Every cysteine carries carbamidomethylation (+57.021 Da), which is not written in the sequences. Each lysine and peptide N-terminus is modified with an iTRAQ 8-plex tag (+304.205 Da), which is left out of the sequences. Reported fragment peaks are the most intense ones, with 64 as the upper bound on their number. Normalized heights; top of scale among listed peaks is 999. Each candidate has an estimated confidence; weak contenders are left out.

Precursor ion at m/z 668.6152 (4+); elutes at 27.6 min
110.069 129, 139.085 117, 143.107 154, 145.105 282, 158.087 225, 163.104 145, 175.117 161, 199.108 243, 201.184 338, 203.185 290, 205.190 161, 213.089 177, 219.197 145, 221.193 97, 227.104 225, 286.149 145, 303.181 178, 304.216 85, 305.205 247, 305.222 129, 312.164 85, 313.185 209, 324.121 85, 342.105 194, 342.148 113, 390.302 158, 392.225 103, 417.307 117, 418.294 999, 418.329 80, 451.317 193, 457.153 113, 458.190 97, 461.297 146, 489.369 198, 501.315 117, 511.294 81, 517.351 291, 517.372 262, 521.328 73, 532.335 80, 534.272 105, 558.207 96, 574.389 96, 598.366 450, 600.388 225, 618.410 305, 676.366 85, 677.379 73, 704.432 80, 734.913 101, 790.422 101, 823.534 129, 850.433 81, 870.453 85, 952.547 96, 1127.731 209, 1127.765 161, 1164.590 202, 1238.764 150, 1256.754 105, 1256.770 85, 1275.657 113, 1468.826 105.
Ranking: {"LVTPEDDEPDEPKPVVQR": "99%"}
Modified residues: only the fixed ones
Theoretical neutral mass: 2670.4326 Da
Matched intensity: 35%
Backbone bonds with an ion: 10 of 17
From protein: Protein VAC14 homolog (VAC14, A0ABI7WB28)
Species: Felis catus
Neutral mass: 2670.432 Da
Peak identities: y1 = 175.117; y2-NH3 = 286.149; y2 = 303.181; a1 = 390.302; b1 = 418.294; internal-PEDD = 457.153; a2 = 489.369; y4 = 501.315; b2 = 517.372; y5 = 598.366; b3 = 618.410; y10++ = 734.913; y7 = 1127.731; y8-H2O = 1238.764; y8 = 1256.770; y10 = 1468.826

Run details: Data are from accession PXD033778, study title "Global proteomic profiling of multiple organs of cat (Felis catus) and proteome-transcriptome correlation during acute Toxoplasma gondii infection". The sample was prepared from Felis catus. Recorded for this sample: time: 7 days post-infection. The protein sample was treated with trypsin for digestion. Run on TripleTOF 5600.